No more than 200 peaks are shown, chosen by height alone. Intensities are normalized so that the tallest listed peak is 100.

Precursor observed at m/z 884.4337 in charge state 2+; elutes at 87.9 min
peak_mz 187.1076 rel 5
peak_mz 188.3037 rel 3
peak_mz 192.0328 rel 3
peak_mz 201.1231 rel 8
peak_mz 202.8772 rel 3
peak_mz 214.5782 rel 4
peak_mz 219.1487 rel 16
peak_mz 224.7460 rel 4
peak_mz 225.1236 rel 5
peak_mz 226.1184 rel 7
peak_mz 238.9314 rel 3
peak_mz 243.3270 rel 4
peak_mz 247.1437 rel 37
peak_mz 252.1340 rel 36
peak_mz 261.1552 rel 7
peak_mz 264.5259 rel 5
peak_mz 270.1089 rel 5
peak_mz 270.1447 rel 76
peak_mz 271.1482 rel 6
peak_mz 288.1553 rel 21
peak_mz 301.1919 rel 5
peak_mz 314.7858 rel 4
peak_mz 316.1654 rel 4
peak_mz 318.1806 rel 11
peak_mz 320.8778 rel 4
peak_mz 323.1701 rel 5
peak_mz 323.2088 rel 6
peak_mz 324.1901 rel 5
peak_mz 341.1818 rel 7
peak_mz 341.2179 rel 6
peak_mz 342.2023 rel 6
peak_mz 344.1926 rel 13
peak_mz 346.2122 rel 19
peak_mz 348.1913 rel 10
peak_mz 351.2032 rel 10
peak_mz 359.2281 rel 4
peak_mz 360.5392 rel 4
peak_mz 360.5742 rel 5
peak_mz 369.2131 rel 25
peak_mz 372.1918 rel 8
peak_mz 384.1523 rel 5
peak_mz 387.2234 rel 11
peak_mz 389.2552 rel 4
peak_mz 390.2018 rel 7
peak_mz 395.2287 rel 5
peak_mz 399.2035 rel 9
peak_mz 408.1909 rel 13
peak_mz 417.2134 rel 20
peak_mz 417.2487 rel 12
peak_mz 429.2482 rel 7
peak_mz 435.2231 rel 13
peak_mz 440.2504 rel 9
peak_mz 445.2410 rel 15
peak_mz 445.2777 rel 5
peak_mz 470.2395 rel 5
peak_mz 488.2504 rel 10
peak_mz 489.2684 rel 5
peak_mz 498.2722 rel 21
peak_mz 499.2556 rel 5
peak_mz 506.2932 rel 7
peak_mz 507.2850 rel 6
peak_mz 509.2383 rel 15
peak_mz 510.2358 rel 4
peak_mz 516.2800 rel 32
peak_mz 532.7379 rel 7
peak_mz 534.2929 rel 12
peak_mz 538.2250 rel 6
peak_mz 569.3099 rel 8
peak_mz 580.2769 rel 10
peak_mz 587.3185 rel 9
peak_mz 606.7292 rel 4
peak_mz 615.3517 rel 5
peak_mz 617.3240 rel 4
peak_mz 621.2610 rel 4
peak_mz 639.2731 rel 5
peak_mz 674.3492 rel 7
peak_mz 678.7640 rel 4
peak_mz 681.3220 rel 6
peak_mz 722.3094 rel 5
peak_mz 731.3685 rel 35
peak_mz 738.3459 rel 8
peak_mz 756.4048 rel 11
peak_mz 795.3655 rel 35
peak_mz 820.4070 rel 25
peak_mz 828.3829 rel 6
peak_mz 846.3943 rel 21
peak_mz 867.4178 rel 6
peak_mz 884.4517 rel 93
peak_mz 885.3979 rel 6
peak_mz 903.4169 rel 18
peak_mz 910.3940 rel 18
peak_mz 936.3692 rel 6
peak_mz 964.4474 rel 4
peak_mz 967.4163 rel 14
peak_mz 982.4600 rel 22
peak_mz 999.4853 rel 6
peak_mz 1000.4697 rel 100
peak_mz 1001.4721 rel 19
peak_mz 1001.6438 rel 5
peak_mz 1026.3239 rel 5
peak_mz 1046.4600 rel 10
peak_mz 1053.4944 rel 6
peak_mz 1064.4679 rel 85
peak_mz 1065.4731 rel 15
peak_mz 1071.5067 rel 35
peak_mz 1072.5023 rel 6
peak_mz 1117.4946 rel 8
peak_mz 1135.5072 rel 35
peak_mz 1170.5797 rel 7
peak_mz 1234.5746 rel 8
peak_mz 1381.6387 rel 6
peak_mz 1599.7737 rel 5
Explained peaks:
| m/z | ion |
|---|---|
| 261.1552 | y3 |
| 408.1909 | y4 |
| 509.2383 | y5 |
| 580.2769 | y6 |
| 681.3220 | y7 |
| 738.3459 | y8 |
| 795.3655 | y9 |
| 910.3940 | y10 |
| 967.4163 | y11 |
| 1064.4679 | y12 |
| 532.7379 | y12^2 |
| 1135.5072 | y13 |
| 1234.5746 | y14 |
| 1381.6387 | y15 |
| 187.1076 | b2 |
| 288.1553 | b3 |
| 387.2234 | b4 |
| 534.2929 | b5 |
| 344.1926 | y4-CH4SO |
| 445.2410 | y5-CH4SO |
| 617.3240 | y7-CH4SO |
| 674.3492 | y8-CH4SO |
| 731.3685 | y9-CH4SO |
| 846.3943 | y10-CH4SO |
| 903.4169 | y11-CH4SO |
| 1000.4697 | y12-CH4SO |
| 1046.4600 | y12-H2O |
| 1071.5067 | y13-CH4SO |
| 1117.4946 | y13-H2O |
| 270.1447 | b3-H2O |
| 369.2131 | b4-H2O |
| 516.2800 | b5-H2O |
| 615.3517 | b6-H2O |
| 1170.5797 | b13-H2O |
| 359.2281 | a4 |
| 226.1184 | internal-APG |
| 270.1089 | internal-PGN[Deamidated] |
| 318.1806 | internal-FVA |
| 346.2122 | internal-VFV |
| 348.1913 | internal-TVF |
| 384.1523 | internal-PGN[Deamidated]GG |
| 417.2487 | internal-VFVA |
| 435.2231 | internal-STVF |
| 271.1482 | b3-H2O M+1 |
| 1001.4721 | y12-CH4SO M+1 |
| 1065.4731 | y12 M+1 |
| 1072.5023 | y13-CH4SO M+1 |
Sequences that fit:
  VSTVFVAPGN[Deamidated]GGTATM[Oxidation]GGK (0.99)
Modifications: deamidation on N10 and oxidation on M16 | Molecular formula: C75H122N20O27S | Calculated monoisotopic mass: 1766.8509 Da | Precursor mass error: +1.1 ppm | Cleavages seen: 15 of 18 | Organism: Chlorobaculum tepidum | Order not fixed by the main ion series: V1-S2, G17-K19

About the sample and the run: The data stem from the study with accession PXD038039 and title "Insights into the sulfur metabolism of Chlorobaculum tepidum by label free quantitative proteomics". This one is from Chlorobaculum tepidum TLS. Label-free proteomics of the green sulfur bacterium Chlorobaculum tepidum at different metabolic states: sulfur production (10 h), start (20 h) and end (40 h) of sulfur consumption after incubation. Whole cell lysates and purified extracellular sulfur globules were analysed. Cleavage enzyme: trypsin. The method of fragmentation was HCD.